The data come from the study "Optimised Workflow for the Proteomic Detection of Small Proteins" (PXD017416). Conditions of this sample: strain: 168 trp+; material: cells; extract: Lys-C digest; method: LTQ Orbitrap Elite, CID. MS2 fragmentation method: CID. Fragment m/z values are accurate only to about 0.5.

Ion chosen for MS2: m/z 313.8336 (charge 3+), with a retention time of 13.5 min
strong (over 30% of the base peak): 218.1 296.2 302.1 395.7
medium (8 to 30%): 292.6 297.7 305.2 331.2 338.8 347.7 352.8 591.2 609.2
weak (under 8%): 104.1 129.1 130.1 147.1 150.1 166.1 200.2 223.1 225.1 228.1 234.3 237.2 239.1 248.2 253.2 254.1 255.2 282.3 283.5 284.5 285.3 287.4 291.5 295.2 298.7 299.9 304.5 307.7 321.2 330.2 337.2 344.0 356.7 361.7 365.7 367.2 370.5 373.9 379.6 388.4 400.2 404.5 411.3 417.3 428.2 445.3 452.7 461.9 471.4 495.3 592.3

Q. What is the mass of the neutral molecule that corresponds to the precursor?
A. A neutral mass of 938.479 Da follows from (m/z − 1.00728) × 3.

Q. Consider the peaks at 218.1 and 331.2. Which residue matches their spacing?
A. The match is leucine or isoleucine (L/I): gap 113.1, residue mass 113.1.

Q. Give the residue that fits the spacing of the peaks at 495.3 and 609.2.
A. Observed difference: 113.9. Matching residue: asparagine (N). Residue mass: 114.0.

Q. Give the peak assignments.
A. 296.2 is b5-H2O++; 218.1 is y2+; 352.8 is b6-H2O++; 305.2 is b5++; 591.2 is b5-H2O+; 331.2 is y3+; 609.2 is b5+; 361.7 is b6++; 147.1 is y1+; 248.2 is b4++; 200.2 is y2-H2O+; 445.3 is y4+; 129.1 is y1-H2O+; 495.3 is b4+; 223.1 is y4++; 166.1 is y3++; 592.3 is b5-H2O+ 13C

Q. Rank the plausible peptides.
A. EHVENLAK
How sure: 0.98

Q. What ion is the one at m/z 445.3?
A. The m/z 445.3 peak is y4+, meaning the last 4 residues (NLAK), charge 1+.

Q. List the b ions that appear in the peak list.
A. b4, b5 and b6.

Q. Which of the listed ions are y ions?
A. y1, y2, y3 and y4.